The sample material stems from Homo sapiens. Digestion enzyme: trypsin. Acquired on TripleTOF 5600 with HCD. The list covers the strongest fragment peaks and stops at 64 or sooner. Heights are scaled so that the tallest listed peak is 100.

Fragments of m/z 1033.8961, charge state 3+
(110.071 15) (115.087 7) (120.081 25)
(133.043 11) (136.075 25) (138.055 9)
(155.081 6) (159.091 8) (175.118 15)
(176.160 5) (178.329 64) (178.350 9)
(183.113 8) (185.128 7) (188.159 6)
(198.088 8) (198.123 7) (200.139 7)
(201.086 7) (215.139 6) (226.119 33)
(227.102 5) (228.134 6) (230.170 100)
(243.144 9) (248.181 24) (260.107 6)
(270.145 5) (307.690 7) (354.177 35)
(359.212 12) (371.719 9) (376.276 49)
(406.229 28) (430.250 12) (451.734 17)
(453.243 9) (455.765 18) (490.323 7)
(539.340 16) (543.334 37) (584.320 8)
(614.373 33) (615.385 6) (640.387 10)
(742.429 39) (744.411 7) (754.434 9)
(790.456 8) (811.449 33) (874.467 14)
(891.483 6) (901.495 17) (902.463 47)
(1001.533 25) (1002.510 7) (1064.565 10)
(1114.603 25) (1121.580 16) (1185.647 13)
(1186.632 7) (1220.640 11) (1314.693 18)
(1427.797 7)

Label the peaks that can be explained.
y(1) +K[TMT6plex]	376.276
y(2) +Y	539.340
y(3) +T	640.387
y(4) +N	754.434
y(5) +F	901.495
y(6) +Y	1064.565
y(7) +G	1121.580
y(8) +V	1220.640
b(1) +[TMT6plex]-E	359.212
b(2) +A	430.250
b(3) +L	543.334
b(4) +A	614.373
b(5) +Q	742.429
b(6) +C[Carbamidomethyl]	902.463
b(7) +V	1001.533
b(8) +L	1114.603
b(9) +A	1185.647
b(10) +E	1314.693
b(11) +I	1427.797
a(6)	874.467
AL internal	185.128
PQ-CO internal	198.123
QV-CO internal	200.139
AE internal	201.086
PQ internal	226.119
QV internal	228.134
C[Carbamidomethyl]V internal	260.107
PQQ internal	354.177
PQQV internal	453.243
Imm-F	120.081
Imm-C(cam)	133.043
Imm-Y	136.075
intact tag	230.170

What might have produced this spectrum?
[TMT6plex]-EALAQC[Carbamidomethyl]VLAEIPQQVVGYFNTYK[TMT6plex], probability 0.99

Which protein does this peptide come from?
Copine-3 (CPNE3, O75131), residues 501 to 523.

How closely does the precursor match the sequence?
The theoretical value, m/z 1033.8912, yields a relative error of +4.8 ppm.

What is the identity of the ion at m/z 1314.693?
The ion b(10) accounts for m/z 1314.693: the first 10 residues (EALAQCVLAE), charge 1+.

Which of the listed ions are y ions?
y1, y2, y3, y4, y5, y6, y7 and y8.